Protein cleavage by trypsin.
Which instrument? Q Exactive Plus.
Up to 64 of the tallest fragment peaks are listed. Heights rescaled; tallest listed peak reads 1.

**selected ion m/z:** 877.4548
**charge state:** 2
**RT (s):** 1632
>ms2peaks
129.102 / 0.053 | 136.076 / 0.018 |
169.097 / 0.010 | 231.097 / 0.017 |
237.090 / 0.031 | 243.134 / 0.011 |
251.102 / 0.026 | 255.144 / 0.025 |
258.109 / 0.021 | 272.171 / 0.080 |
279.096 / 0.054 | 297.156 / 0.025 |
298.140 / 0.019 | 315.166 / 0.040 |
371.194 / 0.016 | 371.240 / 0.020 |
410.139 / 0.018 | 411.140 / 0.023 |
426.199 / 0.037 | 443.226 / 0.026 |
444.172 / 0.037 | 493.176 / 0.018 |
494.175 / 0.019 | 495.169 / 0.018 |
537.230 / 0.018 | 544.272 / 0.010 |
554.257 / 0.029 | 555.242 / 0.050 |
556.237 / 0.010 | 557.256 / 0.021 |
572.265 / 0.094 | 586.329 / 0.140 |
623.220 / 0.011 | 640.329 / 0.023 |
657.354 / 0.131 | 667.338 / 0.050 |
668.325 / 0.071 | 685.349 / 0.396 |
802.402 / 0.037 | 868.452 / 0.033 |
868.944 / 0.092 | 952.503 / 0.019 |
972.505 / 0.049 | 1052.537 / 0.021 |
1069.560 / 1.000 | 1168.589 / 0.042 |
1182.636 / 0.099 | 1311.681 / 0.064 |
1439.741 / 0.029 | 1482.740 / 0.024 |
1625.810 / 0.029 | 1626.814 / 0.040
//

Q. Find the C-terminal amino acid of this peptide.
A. Arginine, R.

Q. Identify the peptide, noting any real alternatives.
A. KGEQEIPGLTDNTVPR
Probability: 0.99

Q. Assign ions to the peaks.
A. 169.10 = b2-NH3 | 243.13 = internal-EI | 255.14 = y2-NH3 | 258.11 = internal-EQ | 272.17 = y2 | 297.16 = b3-H2O | 298.14 = b3-NH3 | 315.17 = b3 | 371.19 = internal-QEI | 371.24 = y3 | 426.20 = b4-NH3 | 443.23 = b4 | 444.17 = internal-GEQE | 544.27 = a5 | 554.26 = b5-H2O | 555.24 = b5-NH3 | 572.27 = b5 | 586.33 = y5 | 657.35 = a6 | 667.34 = b6-H2O | 668.33 = b6-NH3 | 685.35 = b6 | 802.40 = y7 | 868.45 = prec-H2O++ | 868.94 = prec-NH3++ | 952.50 = b9 | 972.51 = y9 | 1052.54 = y10-NH3 | 1069.56 = y10 | 1168.59 = b11 | 1182.64 = y11 | 1311.68 = y12 | 1439.74 = y13 | 1482.74 = b14 | 1625.81 = y15 | 1626.81 = y15 M+1

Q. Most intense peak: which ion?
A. The identity of the m/z 1069.560 peak is y10: the last 10 residues (PGLTDNTVPR), charge 1+.

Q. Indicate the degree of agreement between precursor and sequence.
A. Theoretical m/z 877.4576; mass error -3.2 ppm.